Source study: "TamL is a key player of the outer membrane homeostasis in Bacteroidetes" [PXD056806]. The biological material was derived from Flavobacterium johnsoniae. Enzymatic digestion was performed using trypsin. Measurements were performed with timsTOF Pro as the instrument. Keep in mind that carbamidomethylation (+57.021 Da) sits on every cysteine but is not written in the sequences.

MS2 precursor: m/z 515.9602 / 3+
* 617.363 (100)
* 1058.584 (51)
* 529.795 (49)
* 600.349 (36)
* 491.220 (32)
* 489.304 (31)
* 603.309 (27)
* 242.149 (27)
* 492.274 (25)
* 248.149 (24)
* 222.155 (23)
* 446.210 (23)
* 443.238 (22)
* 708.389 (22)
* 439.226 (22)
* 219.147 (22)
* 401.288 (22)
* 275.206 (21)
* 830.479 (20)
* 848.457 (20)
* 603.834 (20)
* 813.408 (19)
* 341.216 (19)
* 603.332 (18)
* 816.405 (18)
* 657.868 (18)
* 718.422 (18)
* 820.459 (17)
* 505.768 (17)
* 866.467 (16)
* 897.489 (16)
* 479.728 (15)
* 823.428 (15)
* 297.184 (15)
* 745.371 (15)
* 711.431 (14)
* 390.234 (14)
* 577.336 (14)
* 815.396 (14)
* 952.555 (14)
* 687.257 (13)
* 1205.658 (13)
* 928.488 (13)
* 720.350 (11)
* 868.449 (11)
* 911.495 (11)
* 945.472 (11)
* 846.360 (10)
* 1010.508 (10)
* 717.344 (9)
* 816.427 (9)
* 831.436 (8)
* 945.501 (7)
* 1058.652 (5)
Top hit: IQVFIDNVQVDKK
Confidence: 99%
Close rivals: none
Mods: none; Formula: C70H116N18O21; Theoretical neutral mass: 1544.8562 Da; Precursor error: +1.6 ppm; Intensity explained: 42%; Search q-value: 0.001; Precursor neutral mass: 1544.859 Da; Specificity: one end was not made by the enzyme
Peak annotations:
b2 242.149
y2 275.206
b3 341.216
y3 390.234
y4 489.304
y9(2+) 529.795
y10(2+) 603.332
y10(2+) 13C 603.834
y5 617.363
y12-17(2+) 708.389
b7-17 813.408
y7 830.479
b8-18 911.495
y8-17 928.488
y8 945.501
y9 1058.584
y10 1205.658